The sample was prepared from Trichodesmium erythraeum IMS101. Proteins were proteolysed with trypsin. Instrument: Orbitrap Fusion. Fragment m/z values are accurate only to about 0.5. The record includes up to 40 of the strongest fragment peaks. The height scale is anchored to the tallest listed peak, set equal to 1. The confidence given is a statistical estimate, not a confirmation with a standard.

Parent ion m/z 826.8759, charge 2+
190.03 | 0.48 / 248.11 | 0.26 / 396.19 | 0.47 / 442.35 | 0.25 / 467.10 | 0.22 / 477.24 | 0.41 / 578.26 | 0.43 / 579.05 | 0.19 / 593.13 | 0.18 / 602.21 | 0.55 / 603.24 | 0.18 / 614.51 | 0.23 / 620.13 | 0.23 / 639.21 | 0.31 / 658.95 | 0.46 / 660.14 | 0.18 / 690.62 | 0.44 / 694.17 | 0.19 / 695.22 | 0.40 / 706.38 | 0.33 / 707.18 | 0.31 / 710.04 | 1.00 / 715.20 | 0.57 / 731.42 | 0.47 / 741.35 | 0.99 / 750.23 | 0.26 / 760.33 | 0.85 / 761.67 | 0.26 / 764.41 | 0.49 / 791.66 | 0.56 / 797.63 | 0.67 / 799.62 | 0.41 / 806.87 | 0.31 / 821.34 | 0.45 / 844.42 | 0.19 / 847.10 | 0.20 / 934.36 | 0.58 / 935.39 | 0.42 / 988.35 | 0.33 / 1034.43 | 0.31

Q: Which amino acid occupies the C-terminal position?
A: Lysine (K).

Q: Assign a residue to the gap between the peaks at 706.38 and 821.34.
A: Delta = 114.96; match: aspartate (D) (residue mass 115.03).

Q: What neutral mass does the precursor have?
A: 1651.737 Da, the result of (m/z minus 1.00728) times 2.

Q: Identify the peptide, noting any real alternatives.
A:
* [+42.0106]-M[+15.9949]QSNTVLDQTNDTK (prob. 99%)

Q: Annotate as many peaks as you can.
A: {"y2": 248.11, "y4": 477.24, "y5": 578.26, "y6": 706.38, "y7": 821.34, "y8": 934.36, "b1": 190.03, "b5": 620.13, "b5-H2O": 602.21, "y8 isotope": 935.39}

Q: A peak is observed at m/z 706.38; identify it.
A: m/z 706.38 is assigned as y6, that is, the last 6 residues (QTNDTK), charge 1+.

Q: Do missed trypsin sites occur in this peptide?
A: None were missed.

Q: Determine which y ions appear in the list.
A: y2, y4, y5, y6, y7 and y8.

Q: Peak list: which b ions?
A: b1 and b5.